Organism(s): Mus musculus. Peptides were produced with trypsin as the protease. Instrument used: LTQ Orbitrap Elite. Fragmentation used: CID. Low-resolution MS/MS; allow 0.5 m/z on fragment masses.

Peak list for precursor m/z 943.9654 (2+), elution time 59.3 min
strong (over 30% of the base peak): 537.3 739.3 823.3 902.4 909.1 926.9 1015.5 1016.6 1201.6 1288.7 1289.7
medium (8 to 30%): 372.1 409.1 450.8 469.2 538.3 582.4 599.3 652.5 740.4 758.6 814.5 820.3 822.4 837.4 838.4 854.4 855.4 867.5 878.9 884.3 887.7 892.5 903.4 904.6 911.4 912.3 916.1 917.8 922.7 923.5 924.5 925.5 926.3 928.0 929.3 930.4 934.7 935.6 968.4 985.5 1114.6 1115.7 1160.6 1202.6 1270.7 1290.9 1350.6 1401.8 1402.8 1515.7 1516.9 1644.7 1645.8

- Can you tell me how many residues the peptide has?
  Its length is 16 residues.

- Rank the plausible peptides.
  NQENISSVLYSDSFRK - secure, 99%

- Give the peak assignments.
  372.1 → b3
469.2 → b4-NH3
537.3 → y4
538.3 → y4 M+1
582.4 → b5-NH3
599.3 → b5
739.3 → y6
740.4 → y6 M+1
758.6 → y13++
823.3 → y14++
854.4 → b8-H2O
855.4 → b8-NH3
902.4 → y7
903.4 → y7 M+1
968.4 → b9-NH3
985.5 → b9
1015.5 → y8
1016.6 → y8 M+1
1114.6 → y9
1115.7 → y9 M+1
1201.6 → y10
1202.6 → y10 M+1
1288.7 → y11
1289.7 → y11 M+1
1350.6 → b12
1401.8 → y12
1402.8 → y12 M+1
1515.7 → y13
1516.9 → y13 M+1
1644.7 → y14
1645.8 → y14 M+1